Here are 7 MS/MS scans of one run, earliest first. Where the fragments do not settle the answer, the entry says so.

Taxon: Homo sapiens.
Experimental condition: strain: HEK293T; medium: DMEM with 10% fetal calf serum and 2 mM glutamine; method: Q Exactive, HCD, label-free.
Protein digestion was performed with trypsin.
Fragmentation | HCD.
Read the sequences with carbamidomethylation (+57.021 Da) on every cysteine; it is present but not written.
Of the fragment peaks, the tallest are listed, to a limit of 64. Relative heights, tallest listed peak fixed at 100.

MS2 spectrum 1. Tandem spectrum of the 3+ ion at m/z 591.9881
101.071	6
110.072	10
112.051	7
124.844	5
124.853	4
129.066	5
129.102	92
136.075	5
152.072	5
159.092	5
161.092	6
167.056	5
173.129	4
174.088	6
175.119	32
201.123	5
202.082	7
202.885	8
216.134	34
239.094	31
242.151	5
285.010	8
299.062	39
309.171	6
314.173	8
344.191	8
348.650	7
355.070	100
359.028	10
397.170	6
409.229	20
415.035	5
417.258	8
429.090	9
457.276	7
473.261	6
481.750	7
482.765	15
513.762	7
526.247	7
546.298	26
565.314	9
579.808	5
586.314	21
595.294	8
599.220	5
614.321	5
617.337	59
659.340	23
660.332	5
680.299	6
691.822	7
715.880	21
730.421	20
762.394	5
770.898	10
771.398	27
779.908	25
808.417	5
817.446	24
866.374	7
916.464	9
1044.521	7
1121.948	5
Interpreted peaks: y1 +R = 175.119 | y3 +NK = 417.258 | y4 +E = 546.298 | y5 +A = 617.337 | y5^2 = 309.171 | y6 +L = 730.421 | y7 +S = 817.446 | y7^2 = 409.229 | y9^2 +GA = 473.261 | y11^2 +DE = 595.294 | y12^2 +K = 659.340 | y13^2 +L = 715.880 | y14^2 +Q = 779.908 | b2 +SK = 216.134 | b3 +Q = 344.191 | b4 +L = 457.276 | b10 = 1044.521 | y14-18^2 = 770.898 | y14-17^2 = 771.398 | b10-18^2 = 513.762 | precursor-17^3 = 586.314 | internal GA = 129.066 | internal SL-28 = 173.129 | internal SL = 201.123 | internal QL = 242.151 | internal LAE = 314.173 | imm Q = 101.071
Potential peptides: {"SKQLKDEGASLAENKR": "99%"}

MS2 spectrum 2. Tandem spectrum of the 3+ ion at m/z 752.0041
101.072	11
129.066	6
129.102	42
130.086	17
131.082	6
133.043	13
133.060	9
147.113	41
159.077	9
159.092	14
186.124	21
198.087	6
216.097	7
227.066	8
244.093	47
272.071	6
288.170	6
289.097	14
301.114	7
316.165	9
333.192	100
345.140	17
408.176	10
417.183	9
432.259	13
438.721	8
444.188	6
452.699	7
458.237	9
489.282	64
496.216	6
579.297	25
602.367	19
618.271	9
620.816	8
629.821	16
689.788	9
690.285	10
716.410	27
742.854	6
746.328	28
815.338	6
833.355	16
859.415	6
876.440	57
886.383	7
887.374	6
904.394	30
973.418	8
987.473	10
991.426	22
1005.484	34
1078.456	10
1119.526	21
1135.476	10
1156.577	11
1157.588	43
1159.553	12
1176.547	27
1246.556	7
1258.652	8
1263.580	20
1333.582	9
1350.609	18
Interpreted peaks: y1 +K = 147.113 | y2 +W = 333.192 | y3 +V = 432.259 | y4 +G = 489.282 | y5 +L = 602.367 | y6 +N = 716.410 | y7 +C = 876.440 | y7^2 = 438.721 | y8 +E = 1005.484 | y9 +N = 1119.526 | y10 +G = 1176.547 | y11 +S = 1263.580 | y12 +S = 1350.609 | b2 +GK = 186.124 | b5 +GSQ = 458.237 | b6 +C = 618.271 | b7 +Q = 746.328 | b8 +S = 833.355 | b8^2 = 417.183 | b9 +A = 904.394 | b9^2 = 452.699 | b10 +S = 991.426 | b10^2 = 496.216 | b11 +S = 1078.456 | b12 +G = 1135.476 | b14^2 +NE = 689.788 | y1-18 = 129.102 | y1-17 = 130.086 | y2-17 = 316.165 | y7-17 = 859.415 | y8-18 = 987.473 | y11-17 = 1246.556 | y12-17 = 1333.582 | b8-18^2 = 408.176 | b9-18 = 886.383 | b9-17 = 887.374 | b9-17^2 = 444.188 | b10-18 = 973.418 | internal SA-28 = 131.082 | internal SA = 159.077 | internal SQ-18 = 198.087 | internal SQ = 216.097 | internal NE = 244.093 | internal QC = 289.097 | internal GNE = 301.114 | imm Q = 101.072 | imm C(cam) = 133.043 | imm W = 159.092 | b14^2+i = 690.285
Potential peptides: {"GKGSQCQSASSGNECNLGVWK": "99%"}

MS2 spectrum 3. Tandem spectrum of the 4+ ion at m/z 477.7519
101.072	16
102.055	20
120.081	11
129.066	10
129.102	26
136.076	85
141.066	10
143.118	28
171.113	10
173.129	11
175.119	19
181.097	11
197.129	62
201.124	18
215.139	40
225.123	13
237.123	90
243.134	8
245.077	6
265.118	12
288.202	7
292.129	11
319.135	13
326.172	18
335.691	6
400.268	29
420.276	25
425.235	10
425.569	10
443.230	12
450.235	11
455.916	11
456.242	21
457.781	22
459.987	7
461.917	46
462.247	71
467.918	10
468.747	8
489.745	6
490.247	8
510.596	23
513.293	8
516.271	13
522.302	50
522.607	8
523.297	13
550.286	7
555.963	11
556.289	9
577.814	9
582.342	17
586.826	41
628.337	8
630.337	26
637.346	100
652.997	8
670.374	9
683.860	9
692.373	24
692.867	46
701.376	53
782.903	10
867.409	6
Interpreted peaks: y1 +R = 175.119 | y2 +L = 288.202 | y6^2 = 400.268 | y7^2 +D = 457.781 | y8^2 +E = 522.302 | y9^2 +E = 586.826 | y10^2 +T = 637.346 | y10^3 = 425.235 | y11^2 +Q = 701.376 | y11^3 = 467.918 | y12^2 +Y = 782.903 | y13^3 +T = 555.963 | b2 +EL = 243.134 | y8-18^2 = 513.293 | y9-18^2 = 577.814 | y10-18^2 = 628.337 | y11-18^2 = 692.373 | y11-17^2 = 692.867 | b2-18 = 225.123 | b3-18 = 326.172 | a1 = 102.055 | a2 = 215.139 | internal TY-28 = 237.123 | internal ED = 245.077 | internal TY = 265.118 | internal YQ = 292.129 | imm Q = 101.072 | imm Y = 136.076 | y10^3+i = 425.569
Potential peptides: {"ELTYQTEEDRKNLLR": "50%", "ELTYQTEEDRKNILR": "50%"}

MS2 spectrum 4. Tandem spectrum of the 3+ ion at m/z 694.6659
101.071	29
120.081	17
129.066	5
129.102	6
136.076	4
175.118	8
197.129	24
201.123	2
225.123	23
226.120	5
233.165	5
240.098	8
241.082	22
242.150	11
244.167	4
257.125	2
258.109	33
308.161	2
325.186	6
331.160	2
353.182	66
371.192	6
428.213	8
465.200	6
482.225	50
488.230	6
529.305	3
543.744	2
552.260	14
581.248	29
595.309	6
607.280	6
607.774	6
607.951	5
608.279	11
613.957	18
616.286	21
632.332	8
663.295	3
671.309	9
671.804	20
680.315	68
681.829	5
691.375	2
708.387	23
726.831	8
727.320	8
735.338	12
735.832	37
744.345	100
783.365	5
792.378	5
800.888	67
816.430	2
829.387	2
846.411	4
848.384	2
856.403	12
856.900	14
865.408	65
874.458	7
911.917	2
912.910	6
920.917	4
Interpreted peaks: y1 +R = 175.118 | y6 = 846.411 | y7^2 +E = 488.230 | y8^2 +Q = 552.260 | y9^2 +Q = 616.286 | y10^2 +Q = 680.315 | y11^2 +Q = 744.345 | y12^2 +L = 800.888 | y13^2 +E = 865.408 | b2 +[Gln->pyro-Glu]-QL = 225.123 | b3 +Q = 353.182 | b4 +E = 482.225 | b5 +L = 595.309 | y6-17 = 829.387 | y8-17^2 = 543.744 | y9-18^2 = 607.280 | y9-17^2 = 607.774 | y10-18^2 = 671.309 | y10-17^2 = 671.804 | y11-18^2 = 735.338 | y11-17^2 = 735.832 | y12-17^2 = 792.378 | y13-18^2 = 856.403 | y13-17^2 = 856.900 | y14-17^2 = 920.917 | b4-17 = 465.200 | a2 = 197.129 | a3 = 325.186 | internal QE-18 = 240.098 | internal LQ = 242.150 | internal QQ = 257.125 | internal QE = 258.109 | internal LQE = 371.192 | imm Q = 101.071
Potential peptides: {"[Gln->pyro-Glu]-QLQELQQQQEEEERQR": "99%"}

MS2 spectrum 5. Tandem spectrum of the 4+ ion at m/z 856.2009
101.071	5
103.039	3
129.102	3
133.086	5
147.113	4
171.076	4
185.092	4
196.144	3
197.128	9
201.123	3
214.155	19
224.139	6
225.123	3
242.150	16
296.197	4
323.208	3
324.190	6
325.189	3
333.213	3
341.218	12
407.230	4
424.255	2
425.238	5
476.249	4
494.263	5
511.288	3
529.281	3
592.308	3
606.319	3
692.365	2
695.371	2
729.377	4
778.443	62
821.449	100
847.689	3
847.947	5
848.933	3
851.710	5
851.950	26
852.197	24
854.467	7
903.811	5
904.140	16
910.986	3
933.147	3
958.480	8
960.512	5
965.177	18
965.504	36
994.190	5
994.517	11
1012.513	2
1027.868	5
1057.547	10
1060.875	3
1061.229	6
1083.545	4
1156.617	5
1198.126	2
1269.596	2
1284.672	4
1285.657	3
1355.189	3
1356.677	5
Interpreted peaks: y1 +K = 147.113 | y3 +SV = 333.213 | y5 +MQ = 592.308 | y6 +H = 729.377 | y8 +TQ = 958.480 | y9 +V = 1057.547 | y9^2 = 529.281 | y10 +V = 1156.617 | y11 +Q = 1284.672 | y12^2 +V = 692.365 | y15^2 +PLN = 854.467 | y25^2 = 1355.189 | y25^3 = 903.811 | y27^3 +PS = 965.177 | y28^3 +S = 994.190 | y29^3 +T = 1027.868 | y30^3 +V = 1060.875 | b2 +QL = 242.150 | b3 +V = 341.218 | y1-18 = 129.102 | b2-18 = 224.139 | b2-17 = 225.123 | b3-18 = 323.208 | b3-17 = 324.190 | b4-18 = 424.255 | b4-17 = 425.238 | b5-18 = 511.288 | b7-18 = 695.371 | b17-18^2 = 848.933 | a1 = 101.071 | a2 = 214.155 | precursor-18^4 = 851.710 | precursor-17^4 = 851.950 | internal PLN = 325.189 | precursor-17^4+i = 852.197 | y27^3+i = 965.504 | y28^3+i = 994.517
Potential peptides: {"QLVTSPSPMSSSDGKVLPLNVQVVTQHMQSVK": "90%"}

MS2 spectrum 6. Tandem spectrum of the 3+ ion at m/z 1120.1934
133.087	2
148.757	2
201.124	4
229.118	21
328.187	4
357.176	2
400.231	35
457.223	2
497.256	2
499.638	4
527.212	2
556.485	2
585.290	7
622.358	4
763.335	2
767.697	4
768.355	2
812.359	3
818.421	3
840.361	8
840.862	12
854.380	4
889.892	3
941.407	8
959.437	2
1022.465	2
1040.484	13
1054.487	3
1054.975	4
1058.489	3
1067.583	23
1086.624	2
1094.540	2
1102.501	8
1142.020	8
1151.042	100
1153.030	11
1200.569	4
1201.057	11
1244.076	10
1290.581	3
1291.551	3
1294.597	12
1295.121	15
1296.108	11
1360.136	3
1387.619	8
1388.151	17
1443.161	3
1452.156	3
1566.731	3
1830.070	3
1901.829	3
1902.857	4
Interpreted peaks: y3 +PQR = 400.231 | y6 +FRD = 818.421 | y12^2 = 763.335 | y14^2 +GP = 840.361 | y15^2 +V = 889.892 | y20^2 = 1102.501 | y21^2 +P = 1151.042 | y22^2 +V = 1200.569 | y23^2 +S = 1244.076 | y24^2 +T = 1294.597 | y26^2 +GE = 1387.619 | b2 +VE = 229.118 | b3 +V = 328.187 | b4 +E = 457.223 | b5 +Q = 585.290 | b9 = 959.437 | b10 +V = 1058.489 | y4-18 = 497.256 | y21-18^2 = 1142.020 | y27-17^2 = 1443.161 | b8-18 = 854.380 | b9-18 = 941.407 | b10-18 = 1040.484 | a2 = 201.124 | internal VEQ = 357.176 | y14^2+i = 840.862
Potential peptides: {"VEVEQGETSVPPGSALVGPSCVMDDFRDPQR": "90%"}

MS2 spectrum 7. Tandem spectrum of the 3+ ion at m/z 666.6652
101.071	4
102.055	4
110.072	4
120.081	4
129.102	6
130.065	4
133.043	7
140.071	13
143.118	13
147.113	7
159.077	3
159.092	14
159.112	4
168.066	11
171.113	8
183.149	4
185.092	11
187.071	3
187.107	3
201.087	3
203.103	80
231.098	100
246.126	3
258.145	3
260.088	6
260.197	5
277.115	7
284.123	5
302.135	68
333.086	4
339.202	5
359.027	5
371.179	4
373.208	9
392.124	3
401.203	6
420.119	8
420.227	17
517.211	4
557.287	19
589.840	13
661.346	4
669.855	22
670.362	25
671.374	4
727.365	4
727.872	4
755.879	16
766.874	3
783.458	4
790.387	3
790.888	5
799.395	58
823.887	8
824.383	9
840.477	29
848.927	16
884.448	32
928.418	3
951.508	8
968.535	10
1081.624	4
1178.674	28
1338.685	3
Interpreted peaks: y1 +K = 147.113 | y2 +L = 260.197 | y3 +C = 420.227 | y4 +H = 557.287 | y6 +LL = 783.458 | y7 +G = 840.477 | y8 +Q = 968.535 | y9 +L = 1081.624 | y10 +P = 1178.674 | y10^2 = 589.840 | y11^2 +C = 669.855 | y12^2 +D = 727.365 | y13^2 +G = 755.879 | y14^2 +S = 799.395 | y15^2 +V = 848.927 | y16^2 +A = 884.448 | b2 +TE = 231.098 | b3 +A = 302.135 | b4 +V = 401.203 | y1-18 = 129.102 | y8-17 = 951.508 | y11-17^2 = 661.346 | y14-18^2 = 790.387 | y14-17^2 = 790.888 | b3-18 = 284.123 | a2 = 203.103 | a4 = 373.208 | internal AV-28 = 143.118 | internal VS-28 = 159.112 | internal AV = 171.113 | internal VS = 187.107 | internal EA = 201.087 | internal AVS = 258.145 | internal SGD = 260.088 | internal GDC = 333.086 | internal PLQ = 339.202 | internal SGDC = 420.119 | imm Q = 101.071 | imm E = 102.055 | imm H = 110.072 | imm C(cam) = 133.043 | y11^2+i = 670.362 | y12^2+i = 727.872
Potential peptides: {"TEAVSGDCPLQGLLHCLK": "99%"}